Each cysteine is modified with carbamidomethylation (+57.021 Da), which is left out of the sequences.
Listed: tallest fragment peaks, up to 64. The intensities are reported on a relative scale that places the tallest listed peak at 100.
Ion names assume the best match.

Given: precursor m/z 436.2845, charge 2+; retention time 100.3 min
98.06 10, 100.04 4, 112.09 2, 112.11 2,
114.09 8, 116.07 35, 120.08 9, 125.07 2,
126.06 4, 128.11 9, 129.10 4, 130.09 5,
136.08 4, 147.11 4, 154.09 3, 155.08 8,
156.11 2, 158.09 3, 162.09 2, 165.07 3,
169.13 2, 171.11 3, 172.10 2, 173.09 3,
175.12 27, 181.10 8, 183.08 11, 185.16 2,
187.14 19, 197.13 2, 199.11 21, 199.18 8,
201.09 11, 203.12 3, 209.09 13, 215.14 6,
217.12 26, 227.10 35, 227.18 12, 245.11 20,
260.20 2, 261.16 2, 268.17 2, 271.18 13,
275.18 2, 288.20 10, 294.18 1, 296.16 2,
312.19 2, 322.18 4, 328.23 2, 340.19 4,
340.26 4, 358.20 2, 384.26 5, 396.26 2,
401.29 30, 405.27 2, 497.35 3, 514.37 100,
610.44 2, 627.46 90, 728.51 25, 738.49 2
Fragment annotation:
* 514.37 = y4
* 627.46 = y5
* 227.10 = b2-18
* 116.07 = a1
* 401.29 = y3
* 175.12 = y1
* 217.12 = a2
* 728.51 = y6
* 245.11 = b2
* 187.14 = TI-28 internal
* 271.18 = y2-17
* 227.18 = IL internal
* 288.20 = y2
* 199.18 = IL-28 internal
* 215.14 = TI internal
* 384.26 = y3-17
* 340.19 = b3-18
* 340.26 = ILI internal
* 497.35 = y4-17
* 158.09 = y1-17
* 328.23 = TIL internal
* 610.44 = y5-17
* 197.13 = TI-18 internal
* 358.20 = b3
* 112.09 = imm. R-17
Best candidate: (ac)-TTILILR
Confidence in the match: strong
Modified residues: acetylation on the N-terminus | Molecular formula: C40H74N10O11 | Calculated mass: 870.5539 Da | Error: +0.7 ppm | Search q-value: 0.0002 | Precursor neutral mass: 870.554 Da | Residues whose order the peaks leave open: none

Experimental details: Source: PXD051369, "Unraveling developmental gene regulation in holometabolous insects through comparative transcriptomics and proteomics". The material is from Bombyx mori. The sample: material: whole animal; time: pupa, day 3 post-pupation; stage: pupa. Enzymatic digestion was performed using trypsin. Mass spectrometer: Orbitrap Exploris 480. Fragmentation method: HCD.